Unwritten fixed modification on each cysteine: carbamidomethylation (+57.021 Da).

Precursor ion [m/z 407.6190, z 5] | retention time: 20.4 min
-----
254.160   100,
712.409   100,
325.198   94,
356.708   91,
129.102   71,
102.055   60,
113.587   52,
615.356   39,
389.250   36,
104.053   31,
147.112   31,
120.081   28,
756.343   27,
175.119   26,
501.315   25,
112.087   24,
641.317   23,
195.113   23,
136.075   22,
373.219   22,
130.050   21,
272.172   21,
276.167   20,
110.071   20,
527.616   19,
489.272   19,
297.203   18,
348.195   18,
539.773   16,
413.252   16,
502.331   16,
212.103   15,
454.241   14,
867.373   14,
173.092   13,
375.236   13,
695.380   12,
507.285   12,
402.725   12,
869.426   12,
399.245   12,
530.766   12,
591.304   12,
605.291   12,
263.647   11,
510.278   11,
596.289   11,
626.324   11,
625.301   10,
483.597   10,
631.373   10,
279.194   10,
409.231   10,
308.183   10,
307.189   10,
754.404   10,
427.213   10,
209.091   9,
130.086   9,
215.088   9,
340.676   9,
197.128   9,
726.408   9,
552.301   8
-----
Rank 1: RPAEDQRPAGMLPNKTPR 99%
PTMs: none
Elemental formula: C85H144N30O26S
Calculated mass: 2033.0589 Da
Explained intensity: 57%
Species: Homo sapiens
Assigned peaks:
-----
254.160   100 b2,
712.409   100 y6,
325.198   94 b3,
356.708   91 y6(2+),
129.102   71 n/a,
102.055   60 immonium E,
113.587   52 n/a,
615.356   39 y5,
389.250   36 n/a,
104.053   31 immonium M,
147.112   31 n/a,
120.081   28 n/a,
756.343   27 n/a,
175.119   26 y1,
501.315   25 y4,
112.087   24 immonium R-NH3,
641.317   23 n/a,
195.113   23 n/a,
136.075   22 n/a,
373.219   22 y3,
130.050   21 n/a,
272.172   21 y2,
276.167   20 n/a,
110.071   20 n/a,
527.616   19 y14(3+),
489.272   19 y13(3+),
297.203   18 a3,
348.195   18 y6-NH3(2+),
539.773   16 b10(2+),
413.252   16 y7(2+),
502.331   16 n/a,
212.103   15 int. PN,
454.241   14 b4,
867.373   14 n/a,
173.092   13 n/a,
375.236   13 n/a,
695.380   12 y6-NH3,
507.285   12 y9(2+),
402.725   12 n/a,
869.426   12 n/a,
399.245   12 n/a,
530.766   12 b10-H2O(2+),
591.304   12 n/a,
605.291   12 b11(2+),
263.647   11 n/a,
510.278   11 n/a,
596.289   11 b11-H2O(2+),
626.324   11 n/a,
625.301   10 n/a,
483.597   10 n/a,
631.373   10 n/a,
279.194   10 n/a,
409.231   10 n/a,
308.183   10 y5(2+),
307.189   10 b3-H2O,
754.404   10 n/a,
427.213   10 b7(2+),
209.091   9 n/a,
130.086   9 n/a,
215.088   9 n/a,
340.676   9 n/a,
197.128   9 n/a,
726.408   9 n/a,
552.301   8 n/a
-----

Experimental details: Origin (species): Homo sapiens. Recorded for this sample: material: ejaculated spermatozoa. The digesting enzyme was trypsin. Method used for fragmentation: HCD.